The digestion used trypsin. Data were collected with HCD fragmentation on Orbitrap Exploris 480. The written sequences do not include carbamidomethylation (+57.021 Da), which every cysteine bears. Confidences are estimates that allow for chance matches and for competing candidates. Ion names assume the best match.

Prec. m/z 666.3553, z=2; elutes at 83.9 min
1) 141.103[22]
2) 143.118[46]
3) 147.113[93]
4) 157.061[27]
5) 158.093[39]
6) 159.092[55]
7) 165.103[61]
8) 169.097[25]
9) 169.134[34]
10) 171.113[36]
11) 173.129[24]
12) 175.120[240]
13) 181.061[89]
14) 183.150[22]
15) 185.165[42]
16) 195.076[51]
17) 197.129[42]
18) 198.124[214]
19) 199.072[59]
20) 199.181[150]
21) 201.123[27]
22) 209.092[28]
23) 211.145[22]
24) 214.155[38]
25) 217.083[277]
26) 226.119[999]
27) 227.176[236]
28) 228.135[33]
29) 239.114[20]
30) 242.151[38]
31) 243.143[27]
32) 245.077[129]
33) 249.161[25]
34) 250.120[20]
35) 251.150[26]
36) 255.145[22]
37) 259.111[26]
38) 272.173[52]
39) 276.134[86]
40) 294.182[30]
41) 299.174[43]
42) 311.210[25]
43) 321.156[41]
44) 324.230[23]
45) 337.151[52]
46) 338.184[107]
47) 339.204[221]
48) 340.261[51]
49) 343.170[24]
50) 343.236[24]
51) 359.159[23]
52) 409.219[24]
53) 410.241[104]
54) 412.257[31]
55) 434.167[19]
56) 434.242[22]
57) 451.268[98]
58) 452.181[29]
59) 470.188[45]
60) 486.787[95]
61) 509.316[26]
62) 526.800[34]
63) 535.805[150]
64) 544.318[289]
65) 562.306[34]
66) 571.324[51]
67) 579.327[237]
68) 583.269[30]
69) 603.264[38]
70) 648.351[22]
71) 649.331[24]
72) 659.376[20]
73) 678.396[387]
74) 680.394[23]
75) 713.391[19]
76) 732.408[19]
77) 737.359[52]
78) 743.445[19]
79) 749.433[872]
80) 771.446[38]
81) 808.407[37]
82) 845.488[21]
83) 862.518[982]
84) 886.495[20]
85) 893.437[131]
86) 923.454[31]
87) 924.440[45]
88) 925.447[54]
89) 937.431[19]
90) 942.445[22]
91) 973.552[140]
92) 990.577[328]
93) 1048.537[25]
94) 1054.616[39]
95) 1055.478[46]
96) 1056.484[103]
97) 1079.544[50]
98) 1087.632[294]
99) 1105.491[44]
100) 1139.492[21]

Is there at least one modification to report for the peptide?
No, nothing to report.

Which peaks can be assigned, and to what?
internal-AV-CO (143.12) | y1-NH3 (158.09) | internal-AV (171.11) | y1 (175.12) | internal-PQ-CO (198.12) | internal-QL-CO (214.16) | a2 (217.08) | internal-PQ (226.12) | internal-VQ (228.14) | internal-QL (242.15) | b2 (245.08) | internal-AVQ (299.17) | y2-NH3 (321.16) | y2 (338.18) | internal-PQL (339.20) | internal-PQLA (410.24) | internal-QLAV (412.26) | y3-NH3 (434.24) | y3 (451.27) | b4-H2O (452.18) | b4 (470.19) | y9-NH3²⁺ (535.81) | y9²⁺ (544.32) | y4-NH3 (562.31) | y4 (579.33) | b5 (583.27) | y5 (678.40) | y6-NH3 (732.41) | y6 (749.43) | y7-NH3 (845.49) | y7 (862.52) | y8-NH3 (973.55) | y8 (990.58) | y9 (1087.63)

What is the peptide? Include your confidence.
DEPQLAVQLYR
P(correct): 0.99